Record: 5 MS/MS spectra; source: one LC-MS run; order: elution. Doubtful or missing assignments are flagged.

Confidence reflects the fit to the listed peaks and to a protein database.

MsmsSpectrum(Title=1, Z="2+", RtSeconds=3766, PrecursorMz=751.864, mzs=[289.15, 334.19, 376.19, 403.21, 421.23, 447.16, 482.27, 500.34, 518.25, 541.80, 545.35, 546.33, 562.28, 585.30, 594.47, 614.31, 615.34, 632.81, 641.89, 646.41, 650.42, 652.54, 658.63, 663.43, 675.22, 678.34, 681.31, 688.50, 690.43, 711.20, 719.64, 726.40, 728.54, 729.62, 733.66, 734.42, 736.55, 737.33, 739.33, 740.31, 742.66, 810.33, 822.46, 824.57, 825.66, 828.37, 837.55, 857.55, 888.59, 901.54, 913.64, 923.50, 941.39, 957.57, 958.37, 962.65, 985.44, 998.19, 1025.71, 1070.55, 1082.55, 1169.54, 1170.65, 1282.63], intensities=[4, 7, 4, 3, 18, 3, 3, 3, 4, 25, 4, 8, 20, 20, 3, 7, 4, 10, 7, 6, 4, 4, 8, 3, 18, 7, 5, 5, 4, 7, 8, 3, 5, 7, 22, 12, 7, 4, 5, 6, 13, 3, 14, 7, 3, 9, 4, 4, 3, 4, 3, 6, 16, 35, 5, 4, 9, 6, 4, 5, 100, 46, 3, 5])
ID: GYLSPYFIN(+0.98)NADK
Assignment confidence: moderate
Other possibilities: GYLSPYFINN(+0.98)ADK (very low)
Fragment ions under the best match:
y4: 447.16
y5: 562.28
y6: 675.22
y7: 822.46
y8: 985.44
y9: 1082.55
y9^2: 541.80
y10: 1169.54
y10^2: 585.30
y11: 1282.63
y11^2: 641.89
b3: 334.19
b4: 421.23
b5: 518.25
b6: 681.31
b7: 828.37
b8: 941.39
y11-H2O^2: 632.81
b4-H2O: 403.21
b5-H2O: 500.34
b7-H2O: 810.33
b8-H2O: 923.50
precursor-H2O^2: 742.66

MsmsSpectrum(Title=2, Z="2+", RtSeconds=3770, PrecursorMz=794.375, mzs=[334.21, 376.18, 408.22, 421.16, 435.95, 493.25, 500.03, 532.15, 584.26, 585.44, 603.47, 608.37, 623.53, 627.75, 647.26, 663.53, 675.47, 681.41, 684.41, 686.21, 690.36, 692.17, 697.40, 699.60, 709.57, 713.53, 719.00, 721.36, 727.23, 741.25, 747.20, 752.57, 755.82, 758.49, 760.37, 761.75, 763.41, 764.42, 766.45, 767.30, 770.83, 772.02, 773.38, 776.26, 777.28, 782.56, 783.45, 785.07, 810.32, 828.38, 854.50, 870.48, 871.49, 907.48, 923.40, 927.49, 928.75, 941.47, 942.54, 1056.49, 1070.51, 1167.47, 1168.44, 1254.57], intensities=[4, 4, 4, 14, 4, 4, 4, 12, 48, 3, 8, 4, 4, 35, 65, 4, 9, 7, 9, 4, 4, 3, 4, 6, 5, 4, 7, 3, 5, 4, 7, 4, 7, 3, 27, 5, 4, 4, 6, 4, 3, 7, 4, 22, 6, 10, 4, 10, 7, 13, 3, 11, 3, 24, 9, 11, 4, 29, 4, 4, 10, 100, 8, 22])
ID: GYLSPYFIN(+0.98)NQDR
Assignment confidence: very high
Other possibilities: none
Chemical formula: C72H102N18O23
Fragment ions:
y4: 532.15
y5: 647.26
y6: 760.37
y7: 907.48
y8: 1070.51
y9: 1167.47
y9^2: 584.26
y10: 1254.57
y10^2: 627.75
y11^2: 684.41
b3: 334.21
b4: 421.16
b6: 681.41
b7: 828.38
b8: 941.47
b9: 1056.49
y11-H2O^2: 675.47
b7-H2O: 810.32
b8-H2O: 923.40
b8+i: 942.54
y9+i: 1168.44

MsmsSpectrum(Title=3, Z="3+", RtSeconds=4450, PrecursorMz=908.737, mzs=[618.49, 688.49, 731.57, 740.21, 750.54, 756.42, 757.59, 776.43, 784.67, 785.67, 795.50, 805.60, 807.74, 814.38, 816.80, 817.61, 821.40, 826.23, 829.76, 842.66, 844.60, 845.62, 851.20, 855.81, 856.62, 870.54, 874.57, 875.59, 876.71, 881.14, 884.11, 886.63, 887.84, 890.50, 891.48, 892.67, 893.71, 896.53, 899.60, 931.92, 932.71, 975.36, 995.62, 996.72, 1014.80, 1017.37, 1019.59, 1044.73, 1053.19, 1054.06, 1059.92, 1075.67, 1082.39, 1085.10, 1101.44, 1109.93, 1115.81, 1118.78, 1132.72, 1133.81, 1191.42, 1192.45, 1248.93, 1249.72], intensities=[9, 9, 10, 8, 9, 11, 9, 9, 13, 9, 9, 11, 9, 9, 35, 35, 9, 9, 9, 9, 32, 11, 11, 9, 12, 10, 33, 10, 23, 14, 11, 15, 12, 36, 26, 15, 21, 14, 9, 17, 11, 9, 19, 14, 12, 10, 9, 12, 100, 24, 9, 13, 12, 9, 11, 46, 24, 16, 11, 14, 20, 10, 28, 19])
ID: GNYGFNAANDTYGDMIEM(+15.99)GILDPTK isolated at M+1
Assignment confidence: low
Other possibilities: GNYGFNAANDTYGDM(+15.99)IEMGILDPTK isolated at M+1 (very low)
Fragment ions under the best match:
y8: 890.50
y9 or b19^2: 1019.59
y10 or b21^2: 1132.72

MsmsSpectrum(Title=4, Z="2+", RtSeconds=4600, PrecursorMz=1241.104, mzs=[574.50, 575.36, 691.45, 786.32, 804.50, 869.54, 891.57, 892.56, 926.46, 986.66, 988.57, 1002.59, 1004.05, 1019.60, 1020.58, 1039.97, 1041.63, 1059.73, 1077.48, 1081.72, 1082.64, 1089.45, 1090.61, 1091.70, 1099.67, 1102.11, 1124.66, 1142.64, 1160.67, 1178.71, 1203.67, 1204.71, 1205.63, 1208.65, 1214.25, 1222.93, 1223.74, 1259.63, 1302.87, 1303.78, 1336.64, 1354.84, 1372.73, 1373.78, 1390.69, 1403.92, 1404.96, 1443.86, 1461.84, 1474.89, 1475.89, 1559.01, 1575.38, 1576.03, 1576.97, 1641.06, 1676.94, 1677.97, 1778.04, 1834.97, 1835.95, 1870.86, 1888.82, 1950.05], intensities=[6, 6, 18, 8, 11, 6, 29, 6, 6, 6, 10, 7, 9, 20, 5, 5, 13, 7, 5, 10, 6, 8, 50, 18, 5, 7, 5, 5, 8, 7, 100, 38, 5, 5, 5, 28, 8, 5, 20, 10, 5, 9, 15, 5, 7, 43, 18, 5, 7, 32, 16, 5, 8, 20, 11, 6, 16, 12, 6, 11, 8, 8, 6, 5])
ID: TSDVAGDGTTTATVLAQSIVQEGMK isolated at M+1
Assignment confidence: high
Other possibilities: none
Chemical formula: C102H174N28O41S
Fragment ions:
y6: 691.45
y8: 891.57
y9: 1019.60
y10: 1090.61
y11: 1203.67
y12: 1302.87
y13: 1403.92
y14: 1474.89
y15: 1576.03
y17: 1778.04
y18: 1834.97
y19: 1950.05
y20^2: 1004.05
b12: 1077.48
b13: 1178.71
b15: 1390.69
b16: 1461.84
y5-H2O: 574.50
y9-NH3: 1002.59
y15-NH3: 1559.01
b9-H2O: 786.32
b11-H2O: 988.57
b13-H2O: 1160.67
b14-H2O: 1259.63
b15-H2O: 1372.73
b16-H2O: 1443.86
y7 or b9: 804.50
y16 or b18: 1676.94
y8+i: 892.56
y9+i: 1020.58
y10+i: 1091.70
y11+i: 1204.71
y12+i: 1303.78
y13+i: 1404.96
y14+i: 1475.89
y15+i: 1576.97
y18+i: 1835.95

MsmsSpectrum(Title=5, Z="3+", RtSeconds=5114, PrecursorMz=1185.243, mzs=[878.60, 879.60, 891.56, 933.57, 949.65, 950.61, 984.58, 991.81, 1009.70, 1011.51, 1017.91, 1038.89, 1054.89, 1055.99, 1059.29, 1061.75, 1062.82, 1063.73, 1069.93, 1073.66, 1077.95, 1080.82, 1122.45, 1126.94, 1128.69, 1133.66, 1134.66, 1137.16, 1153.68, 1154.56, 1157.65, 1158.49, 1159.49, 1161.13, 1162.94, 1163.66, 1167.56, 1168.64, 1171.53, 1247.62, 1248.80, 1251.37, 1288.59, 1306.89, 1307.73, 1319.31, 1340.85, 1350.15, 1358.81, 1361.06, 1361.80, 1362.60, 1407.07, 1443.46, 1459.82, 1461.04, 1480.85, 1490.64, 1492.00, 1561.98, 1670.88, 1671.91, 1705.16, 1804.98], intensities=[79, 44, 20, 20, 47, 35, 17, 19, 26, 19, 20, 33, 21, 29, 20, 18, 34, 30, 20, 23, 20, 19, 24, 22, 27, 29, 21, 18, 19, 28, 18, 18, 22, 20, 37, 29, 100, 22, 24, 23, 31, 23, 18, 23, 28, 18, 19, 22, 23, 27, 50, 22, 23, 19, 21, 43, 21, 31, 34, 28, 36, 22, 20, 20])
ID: VGSGPFPTELFDDVGQYLGEKGHEFGATTGRQR isolated at M+1
Assignment confidence: low
Other possibilities: none
Fragment ions:
y10: 1122.45
y18^2: 1017.91
y21^2: 1153.68
b12: 1247.62
b20^2: 1054.89
b28-H2O^2: 1459.82

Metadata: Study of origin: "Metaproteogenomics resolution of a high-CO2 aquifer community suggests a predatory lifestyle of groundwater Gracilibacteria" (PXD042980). Metaproteogenomics of a high-CO2 cold-water geyser groundwater community enriched in Gracilibacteria, sampled over a 12-day time series. Groundwater was sequentially filtered onto 0.2-µm and 0.1-µm filters; metaproteomes were measured for a time series of 0.2-µm filters, pooled size fractions and a bulk 0.1-µm filter to infer Gracilibacteria lifestyle from expressed proteins. Sample details: organism: groundwater microbial community; material: filtered groundwater biomass; setting: high-CO2 cold-water geyser groundwater; extract: SDS protein extract, in-gel tryptic digest. Digestion was done with trypsin. Instrument = LTQ Orbitrap Elite; fragmentation = CID. Low-resolution MS/MS; allow 0.5 m/z on fragment masses.